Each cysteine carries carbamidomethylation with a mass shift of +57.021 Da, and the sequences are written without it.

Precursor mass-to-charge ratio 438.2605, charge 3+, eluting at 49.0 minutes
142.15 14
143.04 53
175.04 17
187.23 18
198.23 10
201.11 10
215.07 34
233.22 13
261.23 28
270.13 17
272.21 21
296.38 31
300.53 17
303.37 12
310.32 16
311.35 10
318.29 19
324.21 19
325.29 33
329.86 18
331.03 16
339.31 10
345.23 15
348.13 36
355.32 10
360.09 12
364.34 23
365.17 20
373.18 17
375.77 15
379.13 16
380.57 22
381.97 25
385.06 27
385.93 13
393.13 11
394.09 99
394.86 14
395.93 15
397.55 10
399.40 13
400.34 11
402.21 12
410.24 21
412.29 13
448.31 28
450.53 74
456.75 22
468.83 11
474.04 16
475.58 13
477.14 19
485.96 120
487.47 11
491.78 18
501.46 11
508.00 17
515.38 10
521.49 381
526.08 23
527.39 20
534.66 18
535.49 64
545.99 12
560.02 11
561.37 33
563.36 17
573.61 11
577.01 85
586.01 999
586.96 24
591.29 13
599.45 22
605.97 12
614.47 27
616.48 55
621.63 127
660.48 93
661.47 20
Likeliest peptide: AAEAALQTLLRR
Conf.: firm, 99%
Modifications: none
Precursor error: -2.0 ppm
Backbone bonds with an ion: 6 of 11
Precursor neutral mass: 1311.760 Da
Residues the ladder does not order: Q7-R12
Peak identities: b2 (143.04), b3 (272.21), y6^2+ (394.09), y7^2+ (450.53), y8^2+ (485.96), y9^2+ (521.49), y10-18^2+ (577.01), y10^2+ (586.01), y11^2+ (621.63)

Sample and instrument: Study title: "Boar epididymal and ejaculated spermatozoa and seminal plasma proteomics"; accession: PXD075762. The sample under study is from Sus scrofa domesticus. Digested with trypsin. Recorded with CID fragmentation (instrument: LTQ Orbitrap Velos). Fragment tolerance: 0.5 m/z.